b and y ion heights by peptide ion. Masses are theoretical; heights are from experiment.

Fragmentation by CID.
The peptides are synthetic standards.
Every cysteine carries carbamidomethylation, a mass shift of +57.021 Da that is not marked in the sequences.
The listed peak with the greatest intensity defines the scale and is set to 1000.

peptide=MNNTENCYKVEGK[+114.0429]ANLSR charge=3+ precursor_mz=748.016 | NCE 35
245.143:10 y4^2
246.091:110 b2
262.151:70 y2
360.134:50 b3
375.235:70 y3
401.730:30 y6^2
430.241:140 y7^2
461.181:80 b4
489.278:260 y4
494.762:50 y8^2
544.296:100 y9^2
560.315:410 y5
578.232:10 b9^2
590.224:80 b5
608.344:230 y10^2
627.766:90 b10^2
689.875:280 y11^2
692.287:220 b11^2
704.267:470 b6
720.798:120 b12^2
769.891:120 y12^2
802.453:90 y6
826.912:880 y13^2
841.867:210 b13^2
859.474:550 y7
864.297:20 b7
877.385:90 b14^2
891.434:860 y14^2
934.407:120 b15^2
941.957:1000 y15^2
988.517:220 y8
990.949:510 b16^2
998.979:820 y16^2
1027.361:60 b8
1034.465:40 b17^2
1056.000:450 y17^2
1087.585:110 y9
1155.456:90 b9
1215.680:10 y10
1254.524:50 b10
1383.567:40 b11
1440.588:20 b12

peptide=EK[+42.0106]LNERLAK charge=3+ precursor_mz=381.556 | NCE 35
147.113:10 y1
244.171:30 y4^2
300.155:20 b2
308.692:130 y5^2
365.714:910 y6^2
413.239:20 b3
422.256:1000 y7^2
498.777:10 b8^2
507.309:20 y8^2

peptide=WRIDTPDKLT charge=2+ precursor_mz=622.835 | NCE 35
233.150:50 y2
343.188:40 b2
361.245:50 y3
385.203:10 b6^2
442.717:40 b7^2
456.272:20 b3
476.271:20 y4
506.764:170 b8^2
529.796:20 y9^2
563.306:1000 b9^2
571.299:340 b4
573.324:60 y5
672.346:310 b5
674.372:180 y6
884.426:310 b7
902.483:20 y8
1012.521:320 b8

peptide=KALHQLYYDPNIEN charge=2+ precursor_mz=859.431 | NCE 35
375.187:10 y3
450.282:40 b4
578.341:40 b5
586.283:450 y5
615.319:10 b10^2
672.341:180 b11^2
691.425:140 b6
701.310:120 y6
703.323:10 y11^2
728.883:720 b12^2
793.404:1000 b13^2
795.383:110 y13^2
1017.552:290 b8
1027.437:90 y8
1132.579:890 b9
1140.521:40 y9
1268.579:30 y10
1343.674:40 b11
1405.638:20 y11
1456.758:90 b12

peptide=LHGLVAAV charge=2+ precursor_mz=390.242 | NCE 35
118.086:140 y1
189.123:140 y2
260.160:60 y3
331.703:390 b7^2
359.229:30 y4
421.256:30 b4
520.324:130 b5
591.361:270 b6
662.398:1000 b7

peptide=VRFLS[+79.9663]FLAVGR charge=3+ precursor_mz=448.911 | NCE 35
128.592:20 b2^2
201.627:150 y4^2
202.126:20 b3^2
232.140:330 y2
258.668:40 b4^2
331.209:570 y3
331.703:100 y6^2
402.246:1000 y4
403.245:400 b3
415.702:120 b6^2
471.744:10 y8^2
472.244:450 b7^2
507.762:350 b8^2
515.330:30 y5
516.329:90 b4
557.296:190 b9^2
585.807:40 b10^2
829.397:10 y7
830.396:130 b6
943.480:50 b7
1014.517:20 b8

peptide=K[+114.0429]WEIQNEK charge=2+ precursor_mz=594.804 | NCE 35
276.155:30 y2
390.198:170 y3
429.224:330 b2
518.257:210 y4
521.751:10 b7^2
558.267:270 b3
631.341:430 y5
671.351:190 b4
760.384:1000 y6
799.410:110 b5
913.453:40 b6
946.463:170 y7
1042.495:80 b7

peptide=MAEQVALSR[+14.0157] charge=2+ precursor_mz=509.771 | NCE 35
189.135:40 y1
203.085:100 b2
276.167:340 y2
332.127:130 b3
389.251:270 y3
408.732:140 y7^2
444.251:50 y8^2
460.288:1000 y4
559.356:750 y5
630.292:160 b6
687.415:280 y6
743.376:170 b7
816.457:270 y7
830.408:50 b8
887.495:110 y8